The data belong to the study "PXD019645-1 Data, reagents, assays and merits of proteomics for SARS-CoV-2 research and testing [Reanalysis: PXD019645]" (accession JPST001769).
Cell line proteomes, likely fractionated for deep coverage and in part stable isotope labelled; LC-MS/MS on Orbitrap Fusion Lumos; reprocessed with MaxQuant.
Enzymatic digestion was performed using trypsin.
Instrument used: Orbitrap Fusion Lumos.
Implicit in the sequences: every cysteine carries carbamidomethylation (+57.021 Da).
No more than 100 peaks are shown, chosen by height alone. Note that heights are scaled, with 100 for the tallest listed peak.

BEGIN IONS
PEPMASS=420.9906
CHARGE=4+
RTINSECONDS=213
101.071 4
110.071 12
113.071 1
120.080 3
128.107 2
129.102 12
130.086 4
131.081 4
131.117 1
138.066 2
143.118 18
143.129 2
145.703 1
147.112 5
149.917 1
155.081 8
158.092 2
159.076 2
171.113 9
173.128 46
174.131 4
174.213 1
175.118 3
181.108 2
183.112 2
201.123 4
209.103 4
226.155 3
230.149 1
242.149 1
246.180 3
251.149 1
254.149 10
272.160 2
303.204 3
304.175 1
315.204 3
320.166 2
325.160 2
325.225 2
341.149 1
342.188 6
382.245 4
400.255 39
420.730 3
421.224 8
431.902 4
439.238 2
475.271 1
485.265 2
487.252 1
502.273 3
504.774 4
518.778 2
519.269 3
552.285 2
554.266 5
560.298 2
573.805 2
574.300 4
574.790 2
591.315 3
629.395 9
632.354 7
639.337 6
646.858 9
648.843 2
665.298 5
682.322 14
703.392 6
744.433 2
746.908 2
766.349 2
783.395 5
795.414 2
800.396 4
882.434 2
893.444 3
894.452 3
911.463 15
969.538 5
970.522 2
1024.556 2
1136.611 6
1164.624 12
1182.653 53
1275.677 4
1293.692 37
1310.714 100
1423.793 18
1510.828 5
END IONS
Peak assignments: 147.112 (y1 +K), 246.180 (y2 +V), 303.204 (y3 +G), 400.255 (y4 +P), 629.395 (y6 +TK), 315.204 (y6(2+)), 744.433 (y7 +D), 969.538 (y9 +PQ), 485.265 (y9(2+)), 1182.653 (y11 +GR), 1310.714 (y12 +Q), 1423.793 (y13 +I), 475.271 (y13(3+)), 1510.828 (y14 +S), 171.113 (b2 +VA), 129.102 (y1-H2O), 130.086 (y1-NH3), 382.245 (y4-H2O), 1293.692 (y12-NH3), 646.858 (y12-H2O(2+)), 703.392 (y13-H2O(2+)), 746.908 (y14-H2O(2+)), 143.118 (a2), 230.149 (a3), 131.081 (internal AS-CO), 155.081 (internal PG), 159.076 (internal AS), 173.128 (internal SI-CO), 183.112 (internal SI-H2O), 201.123 (internal SI), 226.155 (internal KP), 242.149 (internal IQ), 254.149 (internal PGV), 272.160 (internal ASI), 342.188 (internal QGR), 439.238 (internal QGRP), 101.071 (immonium Q), 174.131 (internal SI-CO 13C)
Candidates, best first: {"VASIQGRPQDTKPGVK": "very high"}
Chemical formula: C72H125N23O23; Monoisotopic mass: 1679.9319 Da; Backbone bonds with an ion: 11 of 15; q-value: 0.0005; Stretches of unproven order: V1-A2, G6-R7, P8-Q9, T11-K12